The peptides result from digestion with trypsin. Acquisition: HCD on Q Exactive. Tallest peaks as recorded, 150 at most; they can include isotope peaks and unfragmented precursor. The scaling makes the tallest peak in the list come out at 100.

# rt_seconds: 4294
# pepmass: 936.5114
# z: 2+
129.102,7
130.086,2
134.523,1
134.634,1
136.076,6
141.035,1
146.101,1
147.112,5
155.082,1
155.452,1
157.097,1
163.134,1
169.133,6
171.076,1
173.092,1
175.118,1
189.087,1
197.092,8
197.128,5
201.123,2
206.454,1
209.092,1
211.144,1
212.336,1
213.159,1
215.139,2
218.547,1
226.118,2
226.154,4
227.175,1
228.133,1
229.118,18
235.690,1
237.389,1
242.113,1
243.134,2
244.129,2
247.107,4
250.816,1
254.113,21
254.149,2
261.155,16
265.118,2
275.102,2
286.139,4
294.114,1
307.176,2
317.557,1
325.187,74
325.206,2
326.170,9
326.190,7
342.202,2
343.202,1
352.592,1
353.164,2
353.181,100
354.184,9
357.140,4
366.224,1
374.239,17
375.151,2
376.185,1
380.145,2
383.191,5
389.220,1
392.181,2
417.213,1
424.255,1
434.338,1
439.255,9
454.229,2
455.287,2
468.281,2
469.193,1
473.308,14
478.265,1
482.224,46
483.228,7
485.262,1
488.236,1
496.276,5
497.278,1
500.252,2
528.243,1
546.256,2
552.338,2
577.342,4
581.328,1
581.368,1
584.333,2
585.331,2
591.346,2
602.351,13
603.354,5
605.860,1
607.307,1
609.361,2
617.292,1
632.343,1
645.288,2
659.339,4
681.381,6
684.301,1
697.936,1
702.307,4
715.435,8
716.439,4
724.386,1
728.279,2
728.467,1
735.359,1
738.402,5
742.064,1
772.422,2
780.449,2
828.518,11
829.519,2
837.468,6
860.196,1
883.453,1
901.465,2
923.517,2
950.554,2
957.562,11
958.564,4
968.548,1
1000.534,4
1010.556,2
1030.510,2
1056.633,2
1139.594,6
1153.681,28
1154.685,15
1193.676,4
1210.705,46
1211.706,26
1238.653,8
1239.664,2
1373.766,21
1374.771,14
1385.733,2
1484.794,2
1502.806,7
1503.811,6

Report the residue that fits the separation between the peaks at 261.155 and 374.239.
Delta = 113.084; match: leucine or isoleucine (L/I) (residue mass 113.084).

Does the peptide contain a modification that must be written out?
No, there is none to report.

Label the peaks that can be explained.
129.102 is y1-H2O | 130.086 is y1-NH3 | 136.076 is imm. Y | 147.112 is y1 | 155.082 is internal GP | 157.097 is internal GV | 169.133 is internal PV-CO | 197.092 is b2-NH3 | 197.128 is internal PV | 201.123 is internal VE-CO | 213.159 is internal VL | 215.139 is internal EL-CO | 227.175 is internal LI | 228.133 is internal LN | 229.118 is internal VE | 243.134 is internal EL | 244.129 is y2-NH3 | 254.113 is b3-NH3 | 254.149 is internal GPV | 261.155 is y2 | 286.139 is internal GVE | 326.170 is internal PVE | 342.202 is internal VEL | 343.202 is internal VEL isotope | 353.181 is b4-NH3 | 354.184 is b4-NH3 isotope | 374.239 is y3 | 383.191 is internal GPVE | 392.181 is internal VEY | 417.213 is internal YGPV | 439.255 is internal PVEL | 455.287 is internal VELI | 473.308 is y4 | 482.224 is b5-NH3 | 483.228 is b5-NH3 isotope | 485.262 is internal ELIE | 552.338 is internal PVELI | 577.342 is y10++ | 602.351 is y5 | 603.354 is y5 isotope | 605.860 is y11++ | 645.288 is b6-NH3 | 681.381 is internal PVELIE | 702.307 is b7-NH3 | 715.435 is y6 | 716.439 is y6 isotope | 828.518 is y7 | 829.519 is y7 isotope | 957.562 is y8 | 958.564 is y8 isotope | 1056.633 is y9 | 1153.681 is y10 | 1154.685 is y10 isotope | 1193.676 is y11-NH3 | 1210.705 is y11 | 1211.706 is y11 isotope | 1373.766 is y12 | 1374.771 is y12 isotope | 1484.794 is y13-H2O | 1502.806 is y13 | 1503.811 is y13 isotope

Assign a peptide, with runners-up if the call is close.
VNGVEYGPVELIEVLNK
Confidence in the match: 98%
Alternatives: nothing close